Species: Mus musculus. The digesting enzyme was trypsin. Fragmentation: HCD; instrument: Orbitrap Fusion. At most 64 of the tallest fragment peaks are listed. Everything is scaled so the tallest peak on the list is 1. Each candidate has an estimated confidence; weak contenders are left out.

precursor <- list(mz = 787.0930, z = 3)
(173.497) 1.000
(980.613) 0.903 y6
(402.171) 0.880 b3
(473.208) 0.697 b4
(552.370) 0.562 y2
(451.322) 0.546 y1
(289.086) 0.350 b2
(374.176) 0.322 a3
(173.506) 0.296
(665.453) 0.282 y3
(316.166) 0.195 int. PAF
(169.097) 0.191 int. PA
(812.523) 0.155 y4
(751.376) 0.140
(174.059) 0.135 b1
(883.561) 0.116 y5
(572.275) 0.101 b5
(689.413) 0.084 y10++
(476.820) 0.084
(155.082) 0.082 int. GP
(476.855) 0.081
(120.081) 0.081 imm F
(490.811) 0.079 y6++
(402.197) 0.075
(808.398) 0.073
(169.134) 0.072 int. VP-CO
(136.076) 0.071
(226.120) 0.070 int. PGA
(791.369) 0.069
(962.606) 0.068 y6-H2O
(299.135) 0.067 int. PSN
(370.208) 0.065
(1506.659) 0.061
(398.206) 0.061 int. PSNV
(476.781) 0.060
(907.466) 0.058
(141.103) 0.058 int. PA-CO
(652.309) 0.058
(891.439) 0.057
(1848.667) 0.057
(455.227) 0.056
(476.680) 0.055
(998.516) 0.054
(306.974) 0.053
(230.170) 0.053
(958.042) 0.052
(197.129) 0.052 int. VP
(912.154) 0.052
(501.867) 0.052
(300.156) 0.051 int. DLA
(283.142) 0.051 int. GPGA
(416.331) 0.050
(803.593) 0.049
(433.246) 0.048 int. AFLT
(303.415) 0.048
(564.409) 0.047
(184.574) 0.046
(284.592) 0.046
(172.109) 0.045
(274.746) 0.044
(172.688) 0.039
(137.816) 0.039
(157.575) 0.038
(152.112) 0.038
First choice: [+42.0106]-MDLAVGPGAAGPSNVPAFLTK[+304.2071] (prob. 0.99)
Modified residues: acetylation on the N-terminus and a TMTpro tag on K21
Elemental formula: C100[13C]7H172N24[15N]2O31S
Theoretical neutral mass: 2358.2578 Da
Explained intensity: 66%
Bonds covered: 12 of 20
Source protein: Heat shock factor protein 1 (Hsf1, P38532)
Location: 1-21
Protein's organism: Mus musculus
Measured neutral mass: 2358.257 Da
Order not shown by the fragments: G6-G11, P12-V15